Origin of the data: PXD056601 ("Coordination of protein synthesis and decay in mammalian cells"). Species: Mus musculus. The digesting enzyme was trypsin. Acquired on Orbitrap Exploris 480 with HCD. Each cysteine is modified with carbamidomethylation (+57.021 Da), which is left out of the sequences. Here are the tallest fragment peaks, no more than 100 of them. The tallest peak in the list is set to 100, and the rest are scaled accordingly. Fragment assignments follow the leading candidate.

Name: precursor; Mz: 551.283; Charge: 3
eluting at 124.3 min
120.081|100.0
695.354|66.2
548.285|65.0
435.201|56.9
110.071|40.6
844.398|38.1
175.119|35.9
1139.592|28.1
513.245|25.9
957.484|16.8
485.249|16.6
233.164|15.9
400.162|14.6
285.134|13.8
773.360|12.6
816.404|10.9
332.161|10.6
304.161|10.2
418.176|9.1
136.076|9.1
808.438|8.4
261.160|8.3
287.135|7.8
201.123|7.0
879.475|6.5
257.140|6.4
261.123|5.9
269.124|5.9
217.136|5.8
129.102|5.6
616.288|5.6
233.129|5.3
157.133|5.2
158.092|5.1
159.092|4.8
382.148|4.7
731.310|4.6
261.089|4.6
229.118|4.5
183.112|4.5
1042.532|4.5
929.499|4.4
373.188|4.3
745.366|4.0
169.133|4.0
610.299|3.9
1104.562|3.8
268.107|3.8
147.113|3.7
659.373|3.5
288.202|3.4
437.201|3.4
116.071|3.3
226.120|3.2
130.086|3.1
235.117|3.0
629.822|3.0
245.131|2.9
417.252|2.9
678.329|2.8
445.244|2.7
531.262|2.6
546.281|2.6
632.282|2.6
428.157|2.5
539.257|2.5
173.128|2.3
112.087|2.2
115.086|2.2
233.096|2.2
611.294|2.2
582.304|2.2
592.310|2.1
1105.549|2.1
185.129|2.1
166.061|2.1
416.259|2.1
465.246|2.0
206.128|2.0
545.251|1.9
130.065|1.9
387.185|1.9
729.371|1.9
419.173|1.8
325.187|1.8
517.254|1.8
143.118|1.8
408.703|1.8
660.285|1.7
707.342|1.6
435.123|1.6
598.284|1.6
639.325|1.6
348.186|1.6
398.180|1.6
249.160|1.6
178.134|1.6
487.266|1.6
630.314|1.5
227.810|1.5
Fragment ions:
110.07  imm H
112.09  imm R-NH3
120.08  imm F
136.08  imm Y
157.13  internal AI-CO
158.09  y1-NH3
175.12  y1
185.13  internal AI
201.12  a2
217.14  internal LM-CO
229.12  b2
233.10  internal ME-CO
233.13  internal PY-CO
233.16  internal IF-CO
235.12  internal HP
245.13  internal LM
257.14  internal FH-CO
261.09  internal ME
261.12  internal PY
261.16  internal IF
285.13  internal FH
287.14  y2-NH3
304.16  y2
332.16  internal PYA
387.19  b6²⁺
398.18  internal HPY
400.16  internal DFH
418.18  y3-NH3
435.20  y3
445.24  internal PYAI
485.25  a4
513.25  b4
531.26  y4-NH3
545.25  internal FHPY
548.29  y4
582.30  a5
592.31  internal PYAIF
610.30  b5
629.82  y10-H2O²⁺
630.31  y10-NH3²⁺
678.33  y5-NH3
695.35  y5
745.37  a6
773.36  b6
808.44  y6
816.40  a7
844.40  b7
879.48  y7
957.48  b8
1042.53  y8
1139.59  y9
Leading candidate: LDFHPYAIFLMER
Estimated confidence: very strong, 99%
PTMs: none | Formula: C79H114N18O19S | Intensity explained: 84% | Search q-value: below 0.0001 | Source protein: Prostacyclin synthase (Ptgis, O35074) | Protein positions: 95-107 | Precursor neutral mass: 1650.827 Da